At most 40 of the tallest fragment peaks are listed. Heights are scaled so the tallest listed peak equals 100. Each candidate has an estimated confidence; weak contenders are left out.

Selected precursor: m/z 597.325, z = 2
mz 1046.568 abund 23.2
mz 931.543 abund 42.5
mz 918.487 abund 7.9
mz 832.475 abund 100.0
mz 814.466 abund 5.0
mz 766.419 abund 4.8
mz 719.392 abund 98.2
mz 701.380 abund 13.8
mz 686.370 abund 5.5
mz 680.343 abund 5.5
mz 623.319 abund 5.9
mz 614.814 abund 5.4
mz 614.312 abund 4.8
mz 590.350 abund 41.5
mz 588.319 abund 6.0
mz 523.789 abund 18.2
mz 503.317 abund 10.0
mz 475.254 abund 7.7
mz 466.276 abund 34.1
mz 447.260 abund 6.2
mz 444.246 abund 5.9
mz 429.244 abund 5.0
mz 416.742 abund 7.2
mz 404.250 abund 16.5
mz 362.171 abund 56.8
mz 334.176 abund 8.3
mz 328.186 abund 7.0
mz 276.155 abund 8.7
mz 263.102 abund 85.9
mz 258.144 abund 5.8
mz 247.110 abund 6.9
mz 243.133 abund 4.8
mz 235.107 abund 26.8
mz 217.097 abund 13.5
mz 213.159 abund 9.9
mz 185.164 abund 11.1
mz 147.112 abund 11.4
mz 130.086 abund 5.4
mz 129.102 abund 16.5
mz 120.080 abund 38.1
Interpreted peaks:
| m/z | ion |
|---|---|
| 147.11 | y1 +K |
| 276.16 | y2 +E |
| 404.25 | y3 +K |
| 503.32 | y4 +V |
| 590.35 | y5 +S |
| 719.39 | y6 +E |
| 832.48 | y7 +L |
| 416.74 | y7^2 |
| 931.54 | y8 +V |
| 466.28 | y8^2 |
| 1046.57 | y9 +D |
| 523.79 | y9^2 |
| 263.10 | b2 +FD |
| 362.17 | b3 +V |
| 475.25 | b4 +L |
| 918.49 | b8 |
| 129.10 | y1-18 |
| 130.09 | y1-17 |
| 258.14 | y2-18 |
| 701.38 | y6-18 |
| 814.47 | y7-18 |
| 235.11 | a2 |
| 334.18 | a3 |
| 447.26 | a4 |
| 588.32 | parent-18^2 |
| 185.16 | VL-28 internal |
| 213.16 | VL internal |
| 243.13 | LE internal |
| 328.19 | DVL internal |
| 444.25 | ESVK internal |
| 120.08 | Imm-F |
Peptide call: FDVLESVKEK
Estimated probability: 0.99
Chemical formula: C54H88N12O18 | Calculated mass: 1192.6340 Da | Explained intensity: 93% | Bonds covered: 9 of 9 | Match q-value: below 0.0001 | Source protein: Class II fructose-1,6-bisphosphate aldolase (fba, A0A3E2VSQ5) | Location: 189-198 | Organism: Enterocloster citroniae | Neutral mass: 1192.635 Da

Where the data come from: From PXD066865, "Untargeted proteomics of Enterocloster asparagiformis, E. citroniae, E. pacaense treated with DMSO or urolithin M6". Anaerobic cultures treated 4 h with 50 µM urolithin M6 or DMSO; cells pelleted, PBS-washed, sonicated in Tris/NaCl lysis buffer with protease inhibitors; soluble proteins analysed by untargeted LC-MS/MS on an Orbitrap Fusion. Enzyme: trypsin. Note that the instrument was Orbitrap Fusion.